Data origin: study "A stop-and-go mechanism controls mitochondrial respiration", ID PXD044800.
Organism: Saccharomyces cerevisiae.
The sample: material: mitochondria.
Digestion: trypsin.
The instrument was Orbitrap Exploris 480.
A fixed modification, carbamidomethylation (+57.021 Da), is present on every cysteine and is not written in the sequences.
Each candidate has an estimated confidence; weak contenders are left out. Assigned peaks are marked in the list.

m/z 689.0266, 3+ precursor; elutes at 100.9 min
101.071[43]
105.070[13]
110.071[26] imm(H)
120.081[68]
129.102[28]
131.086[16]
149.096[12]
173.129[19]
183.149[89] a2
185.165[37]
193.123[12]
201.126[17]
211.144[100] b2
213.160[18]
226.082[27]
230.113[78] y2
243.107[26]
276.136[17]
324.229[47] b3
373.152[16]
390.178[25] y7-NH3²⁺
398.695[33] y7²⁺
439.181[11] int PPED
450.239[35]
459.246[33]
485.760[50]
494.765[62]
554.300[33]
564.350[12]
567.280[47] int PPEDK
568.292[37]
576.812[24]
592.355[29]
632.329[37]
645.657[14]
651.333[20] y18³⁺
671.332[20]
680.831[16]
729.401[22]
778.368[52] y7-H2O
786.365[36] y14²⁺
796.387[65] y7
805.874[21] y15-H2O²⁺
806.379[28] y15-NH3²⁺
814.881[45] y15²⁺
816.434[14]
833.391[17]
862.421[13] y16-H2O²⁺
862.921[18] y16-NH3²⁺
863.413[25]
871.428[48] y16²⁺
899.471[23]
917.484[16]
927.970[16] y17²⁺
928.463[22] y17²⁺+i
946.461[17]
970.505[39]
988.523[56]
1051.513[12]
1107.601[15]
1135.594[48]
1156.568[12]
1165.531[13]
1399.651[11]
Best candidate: IPLLGPTLED(-h2o)HTPPEDKPN (15%) or IPLLGPT(-h2o)LEDHTPPEDKPN (10%) or IPLLGPTLEDHT(-h2o)PPEDKPN (10%) or IPLLGPTLE(-h2o)DHTPPEDKPN (5%) or something unlisted (60%)
These differ only in where the modification sits.